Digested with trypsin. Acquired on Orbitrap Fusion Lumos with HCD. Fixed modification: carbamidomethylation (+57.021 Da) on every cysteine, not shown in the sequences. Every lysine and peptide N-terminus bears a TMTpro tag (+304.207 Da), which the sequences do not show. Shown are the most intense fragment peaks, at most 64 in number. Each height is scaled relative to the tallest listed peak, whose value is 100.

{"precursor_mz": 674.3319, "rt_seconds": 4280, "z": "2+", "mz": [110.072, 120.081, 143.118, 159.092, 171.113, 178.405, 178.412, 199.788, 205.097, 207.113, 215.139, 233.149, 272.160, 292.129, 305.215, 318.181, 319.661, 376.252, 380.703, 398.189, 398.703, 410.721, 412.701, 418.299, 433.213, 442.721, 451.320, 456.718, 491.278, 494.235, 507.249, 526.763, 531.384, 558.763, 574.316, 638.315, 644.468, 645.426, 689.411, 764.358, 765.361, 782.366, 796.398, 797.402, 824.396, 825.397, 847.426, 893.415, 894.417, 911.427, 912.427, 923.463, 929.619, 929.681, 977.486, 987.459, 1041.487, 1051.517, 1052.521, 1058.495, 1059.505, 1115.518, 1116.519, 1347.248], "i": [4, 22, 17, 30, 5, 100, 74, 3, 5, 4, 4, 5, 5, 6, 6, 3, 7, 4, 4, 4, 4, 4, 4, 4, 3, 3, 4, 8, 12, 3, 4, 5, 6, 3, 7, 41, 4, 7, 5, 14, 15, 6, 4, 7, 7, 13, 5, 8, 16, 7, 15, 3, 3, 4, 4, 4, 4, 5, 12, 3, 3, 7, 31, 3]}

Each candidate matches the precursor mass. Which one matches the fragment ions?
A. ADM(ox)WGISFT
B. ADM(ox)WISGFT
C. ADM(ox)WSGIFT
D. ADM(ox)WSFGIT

Result: D, ADM(ox)WSFGIT.

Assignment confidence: 99%
Peaks accounted for:
  120.08 imm(F)
  159.09 imm(W)
  215.14 y2-H2O
  233.15 y2
  272.16 y3-H2O
  292.13 internal SFG
  305.22 cleaved tag
  318.18 internal FGI
  376.25 b1
  491.28 b2
  574.32 b3-CH4SO
  638.32 b3
  796.40 a4
  824.40 b4
  847.43 b5-CH4SO
  893.42 b5-H2O
  911.43 b5
  1051.52 b7-CH4SO
  1058.50 b6
  1059.51 b6 13C
  1115.52 b7